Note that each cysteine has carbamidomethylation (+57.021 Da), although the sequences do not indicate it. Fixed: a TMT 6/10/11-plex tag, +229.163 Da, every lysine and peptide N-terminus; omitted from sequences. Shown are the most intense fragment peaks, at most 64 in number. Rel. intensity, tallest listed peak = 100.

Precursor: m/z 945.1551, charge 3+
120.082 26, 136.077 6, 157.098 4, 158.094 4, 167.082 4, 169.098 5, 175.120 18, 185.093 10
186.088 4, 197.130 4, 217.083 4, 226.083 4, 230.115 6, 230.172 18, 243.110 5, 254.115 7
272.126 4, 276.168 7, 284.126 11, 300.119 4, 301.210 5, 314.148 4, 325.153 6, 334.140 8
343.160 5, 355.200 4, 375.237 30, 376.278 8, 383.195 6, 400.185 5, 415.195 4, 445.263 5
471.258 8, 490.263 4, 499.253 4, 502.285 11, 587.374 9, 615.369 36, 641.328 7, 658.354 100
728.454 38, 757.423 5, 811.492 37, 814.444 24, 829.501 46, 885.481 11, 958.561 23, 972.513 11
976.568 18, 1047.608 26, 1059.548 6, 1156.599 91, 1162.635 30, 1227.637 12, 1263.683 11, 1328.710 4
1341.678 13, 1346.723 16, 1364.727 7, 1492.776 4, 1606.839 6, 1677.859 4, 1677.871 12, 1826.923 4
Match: AGSGLLTFADTTQNAPSSAGVPADVTR
Confidence in the match: very strong
Molecular formula: C118[13C]4H198N33[15N]O43 | Monoisotopic mass: 2832.4457 Da | Explained intensity: 93% | Species: Cupriavidus necator | Measured neutral mass: 2832.443 Da
Marked peaks: 175.12: y1; 276.17: y2; 375.24: y3; 490.26: y4; 658.35: y6; 757.42: y7; 814.44: y8; 885.48: y9; 972.51: y10; 1059.55: y11; 1156.60: y12; 1227.64: y13; 1341.68: y14; 301.21: b1; 445.26: b3; 502.29: b4; 615.37: b5; 728.45: b6; 829.50: b7; 976.57: b8; 1047.61: b9; 1162.64: b10; 1263.68: b11; 1364.73: b12; 1606.84: b14; 1677.86: b15; 158.09: y1-NH3; 641.33: y6-NH3; 811.49: b7-H2O; 958.56: b8-H2O; 1346.72: b12-H2O; 587.37: a5; 157.10: int. GV; 167.08: int. PS-H2O; 169.10: int. AP; 185.09: int. PS; 186.09: int. NA; 197.13: int. VP; 217.08: int. DT; 230.12: int. TQ; 243.11: int. QN; 254.12: int. PSS-H2O; 272.13: int. PSS; 284.13: int. PAD; 314.15: int. QNA; 334.14: int. FAD; 343.16: int. APSS; 383.20: int. VPAD; 400.19: int. PSSAG; 415.20: int. TQNA; 499.25: int. PSSAGV; 120.08: F immonium; 230.17: tag ion

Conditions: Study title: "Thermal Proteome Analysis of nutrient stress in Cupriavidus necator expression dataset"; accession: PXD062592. Species of origin: Cupriavidus necator H16. The sample: strain: H16; material: cells. Proteins were digested with trypsin. Tandem mass spectra were obtained on Q Exactive. The peak lists were processed by MaxQuant, which moves fragments of known charge to their 1+ m/z.